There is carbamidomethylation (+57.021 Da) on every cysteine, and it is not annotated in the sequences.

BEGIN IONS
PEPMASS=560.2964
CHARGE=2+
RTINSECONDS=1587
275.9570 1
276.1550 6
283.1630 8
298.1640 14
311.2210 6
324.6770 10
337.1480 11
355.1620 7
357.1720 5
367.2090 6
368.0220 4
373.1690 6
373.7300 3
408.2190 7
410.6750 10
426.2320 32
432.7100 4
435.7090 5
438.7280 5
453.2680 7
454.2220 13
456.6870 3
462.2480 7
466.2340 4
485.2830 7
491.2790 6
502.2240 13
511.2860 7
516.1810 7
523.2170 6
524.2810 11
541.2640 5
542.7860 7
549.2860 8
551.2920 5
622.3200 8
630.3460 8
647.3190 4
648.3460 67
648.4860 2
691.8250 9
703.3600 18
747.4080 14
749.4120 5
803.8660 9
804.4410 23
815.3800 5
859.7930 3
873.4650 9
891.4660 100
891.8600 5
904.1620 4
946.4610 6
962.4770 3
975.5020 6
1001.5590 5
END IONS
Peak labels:
* 276.1550 = y2 +EK
* 462.2480 = y4 +SV
* 549.2860 = y5 +S
* 648.3460 = y6 +V
* 324.6770 = y6^2
* 747.4080 = y7 +V
* 804.4410 = y8 +G
* 891.4660 = y9 +S
* 373.1690 = b4
* 630.3460 = y6-18
* 873.4650 = y9-18
* 355.1620 = b4-18
* 454.2220 = b5-18
* 551.2920 = p-18^2
Putative IDs:
  EVSGVVSSVEK	99%
Modifications: none; Matched intensity: 48%; Bond coverage: 7 of 10; Precursor neutral mass: 1118.578 Da

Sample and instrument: The digesting enzyme was trypsin. The instrument used was timsTOF Pro.